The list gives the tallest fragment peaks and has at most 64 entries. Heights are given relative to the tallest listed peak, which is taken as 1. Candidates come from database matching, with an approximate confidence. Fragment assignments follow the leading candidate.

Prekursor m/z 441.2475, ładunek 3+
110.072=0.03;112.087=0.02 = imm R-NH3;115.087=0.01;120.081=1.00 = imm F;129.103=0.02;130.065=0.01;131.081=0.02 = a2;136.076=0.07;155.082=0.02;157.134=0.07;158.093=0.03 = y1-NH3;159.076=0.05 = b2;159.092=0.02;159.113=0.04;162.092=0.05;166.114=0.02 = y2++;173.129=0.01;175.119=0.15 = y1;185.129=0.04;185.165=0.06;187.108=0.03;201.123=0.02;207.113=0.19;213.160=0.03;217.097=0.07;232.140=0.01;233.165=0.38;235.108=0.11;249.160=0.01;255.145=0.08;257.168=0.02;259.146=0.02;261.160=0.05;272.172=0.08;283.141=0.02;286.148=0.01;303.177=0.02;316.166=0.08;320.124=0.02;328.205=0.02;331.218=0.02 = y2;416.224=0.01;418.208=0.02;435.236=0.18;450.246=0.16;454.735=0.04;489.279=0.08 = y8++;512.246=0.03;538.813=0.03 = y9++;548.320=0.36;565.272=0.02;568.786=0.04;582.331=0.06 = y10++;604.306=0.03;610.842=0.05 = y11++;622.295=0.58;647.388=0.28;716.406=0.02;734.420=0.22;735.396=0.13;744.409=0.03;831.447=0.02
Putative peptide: TGSVGFLSELRR - confident
Mods: none; Molecular formula: C57H96N18O18; Precursor error: +4.3 ppm; Share of listed intensity explained: 28%; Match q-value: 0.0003; Protein: AAA+ ATPase domain-containing protein (FRAAL0246, Q0RU21); Residues: 921-932; Measured neutral mass: 1320.721 Da

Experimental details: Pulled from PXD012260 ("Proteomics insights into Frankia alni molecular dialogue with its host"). The sample derives from Frankia alni ACN14a. Sample details: strain: ACN14a. The protease used was trypsin. Acquisition instrument: Q Exactive.